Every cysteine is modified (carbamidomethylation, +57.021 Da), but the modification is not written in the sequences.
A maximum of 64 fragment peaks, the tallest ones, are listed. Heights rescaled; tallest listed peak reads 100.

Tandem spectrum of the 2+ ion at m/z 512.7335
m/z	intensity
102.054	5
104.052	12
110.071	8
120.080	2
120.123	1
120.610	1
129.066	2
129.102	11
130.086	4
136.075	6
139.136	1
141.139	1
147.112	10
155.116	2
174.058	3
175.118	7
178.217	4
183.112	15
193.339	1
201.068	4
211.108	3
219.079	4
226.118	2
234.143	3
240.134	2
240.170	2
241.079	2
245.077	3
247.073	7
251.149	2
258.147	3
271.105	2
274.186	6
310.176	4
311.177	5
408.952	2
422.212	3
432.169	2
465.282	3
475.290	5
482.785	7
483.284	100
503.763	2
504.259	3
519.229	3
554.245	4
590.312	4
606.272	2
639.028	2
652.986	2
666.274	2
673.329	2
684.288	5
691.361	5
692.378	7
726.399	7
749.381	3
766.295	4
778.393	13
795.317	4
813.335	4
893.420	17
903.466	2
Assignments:
m/z 147.112: y1
m/z 234.143: y2
m/z 475.290: y4
m/z 590.312: y5
m/z 691.361: y6
m/z 778.393: y7
m/z 893.420: y8
m/z 247.073: b2
m/z 129.102: y1-H2O
m/z 130.086: y1-NH3
m/z 219.079: a2
m/z 432.169: internal-STDQ
m/z 104.052: immonium M
First choice: MDSTDQISK, almost certain
Mods: none | Chemical formula: C40H69N11O18S | Theoretical neutral mass: 1023.4543 Da | Precursor error: -1.8 ppm | Bond coverage: 7 of 8 | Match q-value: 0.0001 | Neutral mass: 1023.452 Da | Order not shown by the fragments: Q6-I7

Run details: The sample under study is from Homo sapiens. Sample conditions: material: retinal pigment epithelium, organelle-enriched fraction; clinical group: no AMD (Minnesota Grading System stage 1). Digestion enzyme: trypsin. The instrument was Orbitrap Fusion Lumos.